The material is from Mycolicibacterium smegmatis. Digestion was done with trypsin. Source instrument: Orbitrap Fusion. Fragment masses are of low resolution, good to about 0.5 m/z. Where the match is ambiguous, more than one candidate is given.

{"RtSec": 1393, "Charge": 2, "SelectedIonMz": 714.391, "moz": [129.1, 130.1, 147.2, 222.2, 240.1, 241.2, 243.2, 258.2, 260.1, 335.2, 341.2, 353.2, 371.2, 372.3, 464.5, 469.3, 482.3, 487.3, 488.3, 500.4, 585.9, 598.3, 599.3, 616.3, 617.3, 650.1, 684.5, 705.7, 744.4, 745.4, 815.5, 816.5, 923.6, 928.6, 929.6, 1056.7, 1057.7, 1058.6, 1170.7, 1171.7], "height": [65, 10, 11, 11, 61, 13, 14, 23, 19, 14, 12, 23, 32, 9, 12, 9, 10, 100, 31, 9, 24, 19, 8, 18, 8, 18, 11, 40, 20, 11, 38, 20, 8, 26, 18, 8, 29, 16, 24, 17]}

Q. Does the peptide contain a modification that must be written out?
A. No, nothing to report.

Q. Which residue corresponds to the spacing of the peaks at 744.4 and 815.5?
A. The spacing comes out at 71.1. That corresponds to alanine (A), residue mass 71.0.

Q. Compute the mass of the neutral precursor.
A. It is 1426.767 Da, since (m/z − 1.00728) × 2 gives that value.

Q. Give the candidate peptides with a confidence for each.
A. {"EKLELAKEPGGEK": "almost certain"}

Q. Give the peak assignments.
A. 129.1 (y1-H2O+) | 147.2 (y1+) | 240.1 (b2-H2O+) | 258.2 (b2+) | 353.2 (b3-H2O+) | 371.2 (b3+) | 469.3 (y5-H2O+) | 482.3 (b4-H2O+) | 487.3 (y5+) | 488.3 (y5+ M+1) | 500.4 (b4+) | 585.9 (y11++) | 598.3 (y6-H2O+) | 616.3 (y6+) | 617.3 (y6+ M+1) | 650.1 (y12++) | 684.5 (b6+) | 705.7 (parent-H2O++) | 744.4 (y7+) | 745.4 (y7+ M+1) | 815.5 (y8+) | 816.5 (y8+ M+1) | 923.6 (b8-H2O+) | 928.6 (y9+) | 929.6 (y9+ M+1) | 1057.7 (y10+) | 1058.6 (y10+ M+1) | 1170.7 (y11+) | 1171.7 (y11+ M+1)

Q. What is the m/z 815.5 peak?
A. Peak m/z 815.5 -> y8+: the last 8 residues (AKEPGGEK), charge 1+.

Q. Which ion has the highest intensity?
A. The signal at m/z 487.3 corresponds to y5+, namely the last 5 residues (PGGEK), charge 1+.